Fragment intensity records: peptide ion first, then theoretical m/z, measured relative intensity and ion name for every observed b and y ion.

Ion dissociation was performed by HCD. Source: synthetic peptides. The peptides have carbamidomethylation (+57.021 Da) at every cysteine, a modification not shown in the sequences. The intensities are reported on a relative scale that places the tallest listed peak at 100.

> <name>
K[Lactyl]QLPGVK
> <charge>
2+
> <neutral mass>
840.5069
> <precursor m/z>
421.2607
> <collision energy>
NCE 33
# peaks
ion 147.113: 42 <y1>
ion 200.631: 1 <y4^2+>
ion 246.181: 10 <y2>
ion 303.203: 14 <y3>
ion 329.182: 52 <b2>
ion 400.255: 100 <y4>
ion 442.266: 24 <b3>
ion 513.340: 38 <y5>
ion 596.340: 7 <b5>
ion 641.398: 13 <y6>
ion 695.409: 1 <b6>
END

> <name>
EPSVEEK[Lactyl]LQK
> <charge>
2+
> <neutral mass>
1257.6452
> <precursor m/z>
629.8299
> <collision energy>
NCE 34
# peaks
ion 147.113: 56 <y1>
ion 227.103: 5 <b2>
ion 275.171: 21 <y2>
ion 314.135: 4 <b3>
ion 388.255: 28 <y3>
ion 413.203: 9 <b4>
ion 565.309: 30 <y9^2+>
ion 588.372: 29 <y4>
ion 717.414: 41 <y5>
ion 846.457: 100 <y6>
ion 945.525: 24 <y7>
ion 1032.557: 36 <y8>
ion 1129.610: 10 <y9>
END

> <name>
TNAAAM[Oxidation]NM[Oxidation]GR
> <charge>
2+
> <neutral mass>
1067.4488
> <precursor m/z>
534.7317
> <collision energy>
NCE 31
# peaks
ion 175.119: 5 <y1>
ion 216.098: 100 <b2>
ion 232.140: 11 <y2>
ion 287.135: 59 <b3>
ion 320.631: 13 <y5^2+>
ion 356.149: 14 <y6^2+>
ion 358.172: 17 <b4>
ion 391.668: 6 <y7^2+>
ion 427.186: 12 <y8^2+>
ion 429.209: 8 <b5>
ion 493.219: 25 <y4>
ion 576.245: 9 <b6>
ion 640.254: 39 <y5>
ion 711.291: 80 <y6>
ion 782.328: 37 <y7>
ion 853.365: 38 <y8>
END

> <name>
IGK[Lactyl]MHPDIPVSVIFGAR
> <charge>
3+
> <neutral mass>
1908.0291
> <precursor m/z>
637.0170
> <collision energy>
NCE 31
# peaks
ion 171.113: 11 <b2>
ion 175.119: 27 <y1>
ion 282.169: 18 <y5^2+>
ion 303.178: 10 <y3>
ion 371.229: 31 <b3>
ion 426.208: 9 <b7^2+>
ion 450.246: 73 <y4>
ion 473.279: 8 <y9^2+>
ion 482.750: 16 <b8^2+>
ion 502.269: 13 <b4>
ion 531.276: 20 <b9^2+>
ion 563.330: 79 <y5>
ion 662.398: 5 <y6>
ion 749.430: 100 <y7>
ion 848.499: 4 <y8>
ion 851.408: 19 <b7>
ion 869.969: 13 <y15^2+>
ion 898.480: 9 <y16^2+>
ion 945.552: 11 <y9>
ion 964.492: 54 <b8>
ion 1058.636: 4 <y10>
ion 1247.645: 6 <b11>
ion 1270.715: 4 <y12>
END

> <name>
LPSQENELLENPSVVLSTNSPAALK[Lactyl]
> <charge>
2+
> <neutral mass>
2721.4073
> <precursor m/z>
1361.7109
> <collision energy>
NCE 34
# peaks
ion 211.144: 2 <b2>
ion 298.176: 2 <b3>
ion 426.235: 2 <b4>
ion 1024.531: 6 <b9>
ion 1153.573: 13 <b10>
ion 1569.848: 100 <y15>
END

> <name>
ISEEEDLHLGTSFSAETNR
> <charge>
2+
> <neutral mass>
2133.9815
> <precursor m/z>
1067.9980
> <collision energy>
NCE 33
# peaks
ion 175.119: 17 <y1>
ion 390.210: 16 <y3>
ion 519.252: 5 <y4>
ion 590.289: 5 <y5>
ion 660.321: 12 <y12^2+>
ion 677.321: 10 <y6>
ion 703.278: 24 <b6>
ion 824.390: 5 <y7>
ion 838.897: 6 <y15^2+>
ion 911.422: 19 <y8>
ion 953.421: 34 <b8>
ion 1012.469: 19 <y9>
ion 1066.505: 8 <b9>
ion 1069.491: 100 <y10>
ion 1182.575: 61 <y11>
ion 1319.634: 42 <y12>
ion 1432.718: 13 <y13>
ion 1547.745: 8 <y14>
END

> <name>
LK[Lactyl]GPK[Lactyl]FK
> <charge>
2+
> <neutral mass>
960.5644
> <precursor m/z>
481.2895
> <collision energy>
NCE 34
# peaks
ion 147.113: 6 <y1>
ion 294.181: 11 <y2>
ion 296.179: 1 <y4^2+>
ion 314.207: 11 <b2>
ion 371.229: 5 <b3>
ion 424.747: 8 <y6^2+>
ion 494.297: 7 <y3>
ion 591.350: 20 <y4>
ion 648.372: 100 <y5>
ion 668.398: 1 <b5>
ion 848.488: 37 <y6>
END

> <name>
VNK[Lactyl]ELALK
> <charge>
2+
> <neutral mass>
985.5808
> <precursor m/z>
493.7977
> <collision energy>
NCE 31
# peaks
ion 147.113: 77 <y1>
ion 214.119: 40 <b2>
ion 260.197: 28 <y2>
ion 331.234: 31 <y3>
ion 387.242: 10 <y6^2+>
ion 414.235: 38 <b3>
ion 444.263: 25 <y7^2+>
ion 444.318: 29 <y4>
ion 543.277: 8 <b4>
ion 573.361: 48 <y5>
ion 656.361: 3 <b5>
ion 727.398: 4 <b6>
ion 773.477: 82 <y6>
ion 840.483: 5 <b7>
ion 887.520: 100 <y7>
END